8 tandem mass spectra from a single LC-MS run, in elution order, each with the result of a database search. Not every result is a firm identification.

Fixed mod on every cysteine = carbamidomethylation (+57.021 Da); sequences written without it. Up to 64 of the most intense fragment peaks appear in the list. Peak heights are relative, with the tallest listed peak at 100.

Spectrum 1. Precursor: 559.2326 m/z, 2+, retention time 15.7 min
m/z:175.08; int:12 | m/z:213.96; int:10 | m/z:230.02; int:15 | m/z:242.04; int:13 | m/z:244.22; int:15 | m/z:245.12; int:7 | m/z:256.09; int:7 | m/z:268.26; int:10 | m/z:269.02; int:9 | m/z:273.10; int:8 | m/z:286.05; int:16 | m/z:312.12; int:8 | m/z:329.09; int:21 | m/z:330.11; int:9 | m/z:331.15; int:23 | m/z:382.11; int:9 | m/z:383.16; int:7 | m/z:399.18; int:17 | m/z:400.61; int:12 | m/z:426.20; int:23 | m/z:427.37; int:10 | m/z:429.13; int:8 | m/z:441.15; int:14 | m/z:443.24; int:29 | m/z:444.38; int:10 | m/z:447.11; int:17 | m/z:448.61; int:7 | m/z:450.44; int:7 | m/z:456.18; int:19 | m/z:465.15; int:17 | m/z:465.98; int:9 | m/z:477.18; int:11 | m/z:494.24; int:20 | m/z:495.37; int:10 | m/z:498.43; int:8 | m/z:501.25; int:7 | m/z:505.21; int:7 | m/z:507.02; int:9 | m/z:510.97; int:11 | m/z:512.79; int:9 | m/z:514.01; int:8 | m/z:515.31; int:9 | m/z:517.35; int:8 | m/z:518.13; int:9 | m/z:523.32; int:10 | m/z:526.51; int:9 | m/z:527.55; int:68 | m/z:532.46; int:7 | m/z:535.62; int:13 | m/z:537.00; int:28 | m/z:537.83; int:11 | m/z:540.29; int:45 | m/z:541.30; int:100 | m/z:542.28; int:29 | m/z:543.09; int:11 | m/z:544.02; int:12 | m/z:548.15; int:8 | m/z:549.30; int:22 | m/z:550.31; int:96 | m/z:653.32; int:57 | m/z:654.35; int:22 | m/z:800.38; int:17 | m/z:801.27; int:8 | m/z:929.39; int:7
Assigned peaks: {"y1": 175.08, "y2": 312.12, "y3": 441.15, "b4-H2O": 447.11, "b4": 465.15, "prec-H2O^2": 550.31, "y5": 653.32, "y5 iso1": 654.35, "y6": 800.38, "y6 iso1": 801.27, "y7": 929.39}
Likeliest peptide: STEM[Oxidation]PDEHR (confidence 0.98)
PTMs: oxidation on M4
Calculated mass: 1116.4506 Da
Share of listed intensity explained: 25%
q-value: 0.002
From protein: Alpha-glucosidase (HNR31_001644, A0A7V9Z6L9)
Organism: Thermaerobacillus caldiproteolyticus
Measured neutral mass: 1116.451 Da
Residues the ladder does not order: S1-T2, P5-D6

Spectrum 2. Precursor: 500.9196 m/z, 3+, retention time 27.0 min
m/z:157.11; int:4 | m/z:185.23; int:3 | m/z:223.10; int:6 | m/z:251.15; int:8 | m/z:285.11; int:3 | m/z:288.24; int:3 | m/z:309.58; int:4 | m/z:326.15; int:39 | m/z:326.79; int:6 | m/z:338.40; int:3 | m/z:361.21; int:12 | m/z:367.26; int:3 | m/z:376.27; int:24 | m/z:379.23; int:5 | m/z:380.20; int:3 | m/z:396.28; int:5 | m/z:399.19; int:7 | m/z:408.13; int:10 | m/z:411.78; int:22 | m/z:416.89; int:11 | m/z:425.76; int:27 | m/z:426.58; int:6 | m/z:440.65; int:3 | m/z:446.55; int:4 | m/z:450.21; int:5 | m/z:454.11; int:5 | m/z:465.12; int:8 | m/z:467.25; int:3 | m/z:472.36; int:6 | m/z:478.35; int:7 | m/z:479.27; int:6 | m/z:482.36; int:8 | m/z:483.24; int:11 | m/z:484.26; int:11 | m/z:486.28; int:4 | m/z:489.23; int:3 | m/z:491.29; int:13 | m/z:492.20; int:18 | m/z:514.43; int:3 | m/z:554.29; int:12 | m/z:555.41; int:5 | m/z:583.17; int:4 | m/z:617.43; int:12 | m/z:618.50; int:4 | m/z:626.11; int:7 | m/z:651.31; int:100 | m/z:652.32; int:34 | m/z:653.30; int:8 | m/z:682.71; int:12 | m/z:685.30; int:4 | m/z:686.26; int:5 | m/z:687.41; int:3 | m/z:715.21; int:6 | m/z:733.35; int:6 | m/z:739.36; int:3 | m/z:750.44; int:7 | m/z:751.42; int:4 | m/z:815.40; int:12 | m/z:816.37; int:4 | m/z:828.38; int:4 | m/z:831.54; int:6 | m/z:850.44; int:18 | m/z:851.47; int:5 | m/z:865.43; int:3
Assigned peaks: none made
Likeliest peptide: none found
Measured neutral mass: 1499.737 Da

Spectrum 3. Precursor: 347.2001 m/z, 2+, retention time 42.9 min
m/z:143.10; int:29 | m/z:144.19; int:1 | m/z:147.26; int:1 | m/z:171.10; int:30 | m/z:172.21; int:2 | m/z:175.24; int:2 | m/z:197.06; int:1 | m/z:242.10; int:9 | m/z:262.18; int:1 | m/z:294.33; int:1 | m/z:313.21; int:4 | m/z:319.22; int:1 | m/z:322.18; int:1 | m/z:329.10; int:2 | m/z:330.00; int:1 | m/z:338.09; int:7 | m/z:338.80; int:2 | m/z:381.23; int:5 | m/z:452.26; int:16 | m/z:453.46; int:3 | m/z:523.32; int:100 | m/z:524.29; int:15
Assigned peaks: {"a2": 143.10, "b2": 171.10, "b3": 242.10, "b4": 313.21, "prec-H2O^2": 338.09, "y3": 381.23, "y4": 452.26, "y4 iso1": 453.46, "y5": 523.32, "y5 iso1": 524.29}
Likeliest peptide: GLAASFK (confidence 0.95)
PTMs: none
Calculated mass: 692.3857 Da
Share of listed intensity explained: 93%
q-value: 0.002
From protein: Branched-chain amino acid transport system substrate-binding protein (HNR31_002564, A0A7V9Z872)
Organism: Thermaerobacillus caldiproteolyticus
Measured neutral mass: 692.386 Da
Residues the ladder does not order: G1-L2, S5-K7

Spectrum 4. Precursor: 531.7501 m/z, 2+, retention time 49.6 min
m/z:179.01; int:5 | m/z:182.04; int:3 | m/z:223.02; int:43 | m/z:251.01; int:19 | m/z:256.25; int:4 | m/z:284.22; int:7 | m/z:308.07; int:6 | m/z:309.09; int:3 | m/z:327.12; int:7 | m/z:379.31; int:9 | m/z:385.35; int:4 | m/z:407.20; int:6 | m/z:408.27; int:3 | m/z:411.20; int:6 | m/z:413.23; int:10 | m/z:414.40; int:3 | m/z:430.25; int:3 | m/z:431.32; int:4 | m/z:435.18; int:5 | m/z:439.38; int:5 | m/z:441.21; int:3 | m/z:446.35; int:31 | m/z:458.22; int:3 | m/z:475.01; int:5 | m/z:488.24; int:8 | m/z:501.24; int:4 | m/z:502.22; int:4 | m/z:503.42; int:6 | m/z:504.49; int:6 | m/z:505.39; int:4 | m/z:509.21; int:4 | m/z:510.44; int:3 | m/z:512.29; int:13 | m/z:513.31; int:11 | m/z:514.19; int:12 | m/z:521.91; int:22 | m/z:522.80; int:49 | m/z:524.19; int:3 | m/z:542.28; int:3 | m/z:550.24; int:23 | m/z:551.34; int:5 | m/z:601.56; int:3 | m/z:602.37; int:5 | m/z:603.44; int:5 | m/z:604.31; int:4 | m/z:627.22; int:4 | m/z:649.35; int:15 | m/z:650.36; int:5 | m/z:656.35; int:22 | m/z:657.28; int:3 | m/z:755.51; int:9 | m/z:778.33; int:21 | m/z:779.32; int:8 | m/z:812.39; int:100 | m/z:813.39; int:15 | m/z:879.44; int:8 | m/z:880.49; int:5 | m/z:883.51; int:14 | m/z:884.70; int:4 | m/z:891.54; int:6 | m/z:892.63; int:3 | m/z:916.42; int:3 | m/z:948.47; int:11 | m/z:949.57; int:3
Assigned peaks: {"a2": 223.02, "b2": 251.01, "b3": 308.07, "b4": 407.20, "y3": 411.20, "prec-H2O^2": 522.80, "y4-H2O": 524.19, "y4": 542.28, "y5": 656.35, "y5 iso1": 657.28, "y6": 755.51, "y7": 812.39, "y7 iso1": 813.39, "b8": 916.42}
Likeliest peptide: SYGVNMTYK (confidence 0.99)
PTMs: none
Calculated mass: 1061.4852 Da
Share of listed intensity explained: 44%
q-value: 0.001
From protein: DNA ligase (ligA, A0A7W0C0I8)
Organism: Thermaerobacillus caldiproteolyticus
Measured neutral mass: 1061.486 Da
Residues the ladder does not order: S1-Y2, T7-Y8

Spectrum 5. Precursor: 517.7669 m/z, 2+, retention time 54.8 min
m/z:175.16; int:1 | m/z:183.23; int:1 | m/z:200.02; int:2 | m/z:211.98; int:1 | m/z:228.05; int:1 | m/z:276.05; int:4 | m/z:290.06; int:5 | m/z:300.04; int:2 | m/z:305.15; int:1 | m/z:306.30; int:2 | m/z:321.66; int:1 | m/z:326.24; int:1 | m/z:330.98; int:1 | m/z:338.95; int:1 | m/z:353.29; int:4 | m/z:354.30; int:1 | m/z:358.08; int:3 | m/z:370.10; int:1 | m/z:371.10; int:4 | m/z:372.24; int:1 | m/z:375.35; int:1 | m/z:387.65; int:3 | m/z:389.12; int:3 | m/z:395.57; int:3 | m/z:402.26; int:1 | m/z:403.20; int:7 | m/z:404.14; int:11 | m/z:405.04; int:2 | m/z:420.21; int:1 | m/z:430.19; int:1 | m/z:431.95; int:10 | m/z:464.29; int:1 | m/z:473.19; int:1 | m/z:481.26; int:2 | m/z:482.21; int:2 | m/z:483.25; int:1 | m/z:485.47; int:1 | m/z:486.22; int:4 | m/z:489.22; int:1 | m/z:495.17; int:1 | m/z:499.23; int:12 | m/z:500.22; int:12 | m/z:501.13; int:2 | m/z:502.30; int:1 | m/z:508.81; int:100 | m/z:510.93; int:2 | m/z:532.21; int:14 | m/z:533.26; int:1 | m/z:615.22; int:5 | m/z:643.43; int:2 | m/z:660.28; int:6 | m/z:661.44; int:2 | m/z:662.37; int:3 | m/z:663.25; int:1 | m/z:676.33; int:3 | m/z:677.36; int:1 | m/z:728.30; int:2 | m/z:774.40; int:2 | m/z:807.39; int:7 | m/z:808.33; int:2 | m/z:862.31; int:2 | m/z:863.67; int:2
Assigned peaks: {"y2": 290.06, "b3-NH3": 358.08, "y3": 403.20, "y6^2": 404.14, "b4-NH3": 486.22, "prec-H2O^2": 508.81, "y4": 532.21, "y4 iso1": 533.26, "b5-NH3": 615.22, "y5": 660.28, "y5 iso1": 661.44, "y6": 807.39, "y6 iso1": 808.33}
Likeliest peptide: QVFQELDR (confidence 0.95)
PTMs: none
Calculated mass: 1033.5193 Da
Share of listed intensity explained: 59%
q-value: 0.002
From protein: 3-hydroxybutyryl-CoA dehydrogenase (HNR31_003269, A0A7V9Z9P4)
Organism: Thermaerobacillus caldiproteolyticus
Measured neutral mass: 1033.519 Da
Residues the ladder does not order: Q1-V2, D7-R8

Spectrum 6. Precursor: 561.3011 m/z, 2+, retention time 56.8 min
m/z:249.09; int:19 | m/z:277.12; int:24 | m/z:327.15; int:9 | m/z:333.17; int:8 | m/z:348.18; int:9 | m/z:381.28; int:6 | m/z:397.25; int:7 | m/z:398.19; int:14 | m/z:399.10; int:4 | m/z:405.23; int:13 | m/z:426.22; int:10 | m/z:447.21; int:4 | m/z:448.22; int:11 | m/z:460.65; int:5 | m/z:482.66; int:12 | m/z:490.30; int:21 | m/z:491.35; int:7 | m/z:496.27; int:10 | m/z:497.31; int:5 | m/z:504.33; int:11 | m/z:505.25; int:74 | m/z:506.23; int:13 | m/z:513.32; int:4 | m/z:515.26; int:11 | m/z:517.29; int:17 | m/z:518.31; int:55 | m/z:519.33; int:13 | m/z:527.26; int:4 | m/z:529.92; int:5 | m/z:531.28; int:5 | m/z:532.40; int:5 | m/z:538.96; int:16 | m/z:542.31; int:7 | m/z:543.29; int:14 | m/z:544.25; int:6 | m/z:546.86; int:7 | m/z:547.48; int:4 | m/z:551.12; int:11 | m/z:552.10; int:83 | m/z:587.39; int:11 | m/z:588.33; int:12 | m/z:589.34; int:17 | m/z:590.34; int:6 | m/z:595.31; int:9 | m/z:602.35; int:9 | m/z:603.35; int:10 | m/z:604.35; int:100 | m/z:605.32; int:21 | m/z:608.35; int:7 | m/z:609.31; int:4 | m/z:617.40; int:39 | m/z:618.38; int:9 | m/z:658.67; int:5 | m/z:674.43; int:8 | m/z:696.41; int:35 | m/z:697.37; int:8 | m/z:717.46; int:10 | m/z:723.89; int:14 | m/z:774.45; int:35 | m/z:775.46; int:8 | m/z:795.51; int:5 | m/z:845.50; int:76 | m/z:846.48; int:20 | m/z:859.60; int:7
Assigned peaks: none made
Likeliest peptide: none found
Measured neutral mass: 1120.588 Da

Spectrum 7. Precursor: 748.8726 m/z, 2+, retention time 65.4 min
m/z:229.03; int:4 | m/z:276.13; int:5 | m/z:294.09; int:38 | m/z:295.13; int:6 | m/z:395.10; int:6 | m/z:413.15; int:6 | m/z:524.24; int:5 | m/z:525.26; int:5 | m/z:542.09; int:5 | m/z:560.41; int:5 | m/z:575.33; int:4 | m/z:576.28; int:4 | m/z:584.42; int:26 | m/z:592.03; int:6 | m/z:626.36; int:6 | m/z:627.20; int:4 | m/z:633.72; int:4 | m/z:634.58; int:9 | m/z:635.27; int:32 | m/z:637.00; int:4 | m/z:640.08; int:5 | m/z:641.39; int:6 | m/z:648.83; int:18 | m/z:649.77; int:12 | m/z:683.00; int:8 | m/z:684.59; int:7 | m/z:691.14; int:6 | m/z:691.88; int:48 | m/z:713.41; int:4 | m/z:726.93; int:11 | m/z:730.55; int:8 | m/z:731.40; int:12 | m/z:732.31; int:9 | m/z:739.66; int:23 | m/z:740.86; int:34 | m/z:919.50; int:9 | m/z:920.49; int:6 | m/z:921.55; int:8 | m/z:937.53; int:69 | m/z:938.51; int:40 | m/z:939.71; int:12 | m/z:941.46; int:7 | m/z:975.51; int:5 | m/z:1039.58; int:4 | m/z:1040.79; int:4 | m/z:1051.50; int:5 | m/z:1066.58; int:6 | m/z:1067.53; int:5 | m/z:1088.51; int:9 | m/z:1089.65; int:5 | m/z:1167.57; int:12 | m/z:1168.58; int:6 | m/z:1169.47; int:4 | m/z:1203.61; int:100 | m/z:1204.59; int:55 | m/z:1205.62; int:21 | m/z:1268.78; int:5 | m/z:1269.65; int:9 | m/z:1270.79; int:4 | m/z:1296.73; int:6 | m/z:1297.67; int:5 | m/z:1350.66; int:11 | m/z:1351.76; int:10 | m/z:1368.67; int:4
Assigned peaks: {"b2": 229.03, "y2-H2O": 276.13, "y2": 294.09, "b4-H2O": 413.15, "b5": 560.41, "y9^2": 584.42, "y10^2": 635.27, "prec-H2O^2": 739.66, "prec-NH3^2": 740.86, "y7-H2O": 919.50, "y7": 937.53, "y7 iso1": 938.51, "b8": 941.46, "y8": 1066.58, "y8 iso1": 1067.53, "b9": 1088.51, "b9 iso1": 1089.65, "y9": 1167.57, "y9 iso1": 1168.58, "b10": 1203.61, "b10 iso1": 1204.59, "y10": 1268.78, "b11": 1350.66, "b11 iso1": 1351.76}
Likeliest peptide: DITTEPQRFDFK (confidence 0.99)
PTMs: none
Calculated mass: 1495.7307 Da
Share of listed intensity explained: 62%
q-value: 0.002
From protein: Menaquinol:cytochrome c reductase iron-sulfur subunit (HNR31_001821, A0A7W0BYJ4)
Organism: Thermaerobacillus caldiproteolyticus
Measured neutral mass: 1495.731 Da
Residues the ladder does not order: D1-I2, P6-R8

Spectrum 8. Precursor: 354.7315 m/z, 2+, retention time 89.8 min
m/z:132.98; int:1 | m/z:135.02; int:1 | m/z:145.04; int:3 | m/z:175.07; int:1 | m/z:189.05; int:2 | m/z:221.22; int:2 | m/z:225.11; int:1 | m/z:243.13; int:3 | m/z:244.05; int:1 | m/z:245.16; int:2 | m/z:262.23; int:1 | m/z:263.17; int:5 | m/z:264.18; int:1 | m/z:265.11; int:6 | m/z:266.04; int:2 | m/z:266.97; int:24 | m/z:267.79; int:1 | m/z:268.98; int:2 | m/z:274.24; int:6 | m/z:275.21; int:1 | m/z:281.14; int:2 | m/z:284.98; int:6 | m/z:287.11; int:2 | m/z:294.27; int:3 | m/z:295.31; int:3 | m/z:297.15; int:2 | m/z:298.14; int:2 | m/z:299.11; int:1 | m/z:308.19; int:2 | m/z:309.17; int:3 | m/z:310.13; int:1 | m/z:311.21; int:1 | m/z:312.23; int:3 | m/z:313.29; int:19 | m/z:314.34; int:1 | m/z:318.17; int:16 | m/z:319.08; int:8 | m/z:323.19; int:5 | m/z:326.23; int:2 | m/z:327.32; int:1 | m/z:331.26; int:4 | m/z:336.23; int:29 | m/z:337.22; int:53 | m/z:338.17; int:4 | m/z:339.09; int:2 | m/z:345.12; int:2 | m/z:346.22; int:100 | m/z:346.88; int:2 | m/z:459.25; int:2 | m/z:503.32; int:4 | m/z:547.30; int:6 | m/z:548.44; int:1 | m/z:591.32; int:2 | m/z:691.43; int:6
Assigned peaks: none made
Likeliest peptide: not identified
Measured neutral mass: 707.448 Da

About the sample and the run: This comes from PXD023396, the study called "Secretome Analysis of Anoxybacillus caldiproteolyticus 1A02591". Source species: Thermaerobacillus caldiproteolyticus. Sample conditions: strain: 1A02591; material: culture supernatant (secretome); medium: casein medium (0.3% casein, 0.2% yeast extract, artificial seawater, pH 7.5); time: 12 h growth at 55°C; extract: TCA/acetone precipitated proteins, trypsin digest; genome: JAEILW000000000. Digestion enzyme: trypsin. Instrument used: LTQ Orbitrap Elite. Fragmentation used: CID. Fragments were measured at unit resolution, so match them within 0.5 m/z.